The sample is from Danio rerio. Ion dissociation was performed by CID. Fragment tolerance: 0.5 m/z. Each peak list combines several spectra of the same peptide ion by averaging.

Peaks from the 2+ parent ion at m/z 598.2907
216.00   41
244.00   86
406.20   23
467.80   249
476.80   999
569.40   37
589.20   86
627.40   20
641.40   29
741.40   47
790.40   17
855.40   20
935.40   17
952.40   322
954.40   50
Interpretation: GWPNTAYGTTK - 99%
Modifications: none | Elemental formula: C54H78N14O17 | Monoisotopic mass: 1194.5669 Da | Matched intensity: 96% | Backbone bonds with an ion: 5 of 10
Peak identities: 406.20 y4+, 569.40 y5+, 741.40 y7+, 855.40 y8+, 952.40 y9+, 476.80 y9++, 244.00 b2+, 627.40 b6+, 790.40 b7+, 935.40 y9-NH3+, 467.80 y9-H2O++, 216.00 a2+, 589.20 precursor-H2O++